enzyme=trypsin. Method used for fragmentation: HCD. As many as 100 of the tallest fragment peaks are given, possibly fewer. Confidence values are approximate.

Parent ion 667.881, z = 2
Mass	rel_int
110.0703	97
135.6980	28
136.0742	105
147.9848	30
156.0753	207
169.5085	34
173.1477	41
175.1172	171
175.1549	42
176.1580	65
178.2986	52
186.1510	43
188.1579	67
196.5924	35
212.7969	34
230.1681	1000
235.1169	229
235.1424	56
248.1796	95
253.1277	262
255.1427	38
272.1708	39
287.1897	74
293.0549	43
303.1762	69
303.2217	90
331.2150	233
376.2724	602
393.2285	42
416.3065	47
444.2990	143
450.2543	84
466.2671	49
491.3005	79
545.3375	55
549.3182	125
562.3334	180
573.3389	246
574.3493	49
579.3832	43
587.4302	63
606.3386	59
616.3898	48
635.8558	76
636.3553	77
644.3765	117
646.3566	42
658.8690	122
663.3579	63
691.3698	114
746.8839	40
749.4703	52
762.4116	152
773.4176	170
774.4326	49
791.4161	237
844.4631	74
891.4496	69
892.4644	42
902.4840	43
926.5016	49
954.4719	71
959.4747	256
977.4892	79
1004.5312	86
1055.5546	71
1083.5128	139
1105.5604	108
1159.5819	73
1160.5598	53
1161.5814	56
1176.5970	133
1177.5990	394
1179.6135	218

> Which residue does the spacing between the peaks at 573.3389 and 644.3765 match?
Gap of 71.0376 observed, consistent with residue mass 71.0371 for alanine (A).

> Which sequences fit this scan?
[TMT6plex]-TLEAEADK[TMT6plex]
Confidence: 0.99
Could also be: -

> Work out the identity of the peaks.
intact tag	230.1681
a1	303.2217
b1	331.2150
y1	376.2724
a2	416.3065
b2	444.2990
y2	491.3005
a3	545.3375
y3	562.3334
b3	573.3389
b4	644.3765
p-H2O^2+	658.8690
y4	691.3698
y5	762.4116
b5	773.4176
b6	844.4631
y6	891.4496
b7	959.4747
y7	1004.5312

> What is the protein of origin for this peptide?
Metalloendopeptidase OMA1, mitochondrial (Oma1, Q9D8H7, Mus musculus), residues 386 to 393.

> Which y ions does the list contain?
y1, y2, y3, y4, y5, y6 and y7.

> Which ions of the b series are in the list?
b1, b2, b3, b4, b5, b6 and b7.

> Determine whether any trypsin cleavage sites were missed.
Missed cleavages: none.